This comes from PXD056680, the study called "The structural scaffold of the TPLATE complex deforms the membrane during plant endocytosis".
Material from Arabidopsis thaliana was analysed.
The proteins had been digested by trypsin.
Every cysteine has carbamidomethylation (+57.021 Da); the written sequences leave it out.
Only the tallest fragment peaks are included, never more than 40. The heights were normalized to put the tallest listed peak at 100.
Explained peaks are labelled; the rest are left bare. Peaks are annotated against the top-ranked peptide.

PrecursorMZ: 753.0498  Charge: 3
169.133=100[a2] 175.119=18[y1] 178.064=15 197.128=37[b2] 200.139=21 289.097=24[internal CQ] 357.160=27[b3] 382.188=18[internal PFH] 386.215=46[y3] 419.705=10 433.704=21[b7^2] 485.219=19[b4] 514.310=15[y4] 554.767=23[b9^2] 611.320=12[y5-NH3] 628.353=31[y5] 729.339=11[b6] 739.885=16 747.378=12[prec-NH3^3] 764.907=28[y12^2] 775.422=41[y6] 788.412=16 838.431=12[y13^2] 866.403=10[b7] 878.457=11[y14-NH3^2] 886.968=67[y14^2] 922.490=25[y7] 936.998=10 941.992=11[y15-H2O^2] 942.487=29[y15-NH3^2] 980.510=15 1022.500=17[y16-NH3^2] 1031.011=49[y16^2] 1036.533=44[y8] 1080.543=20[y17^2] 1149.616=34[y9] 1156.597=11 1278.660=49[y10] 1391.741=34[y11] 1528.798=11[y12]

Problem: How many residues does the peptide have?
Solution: Length: 18 residues.

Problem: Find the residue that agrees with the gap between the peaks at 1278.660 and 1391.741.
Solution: Gap 113.081: leucine or isoleucine (L/I), residue mass 113.084.

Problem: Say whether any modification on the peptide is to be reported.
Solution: Modifications to report: none.

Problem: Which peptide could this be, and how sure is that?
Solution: PVCQPFHLELNFFNKPNR
Confidence in the match: 99%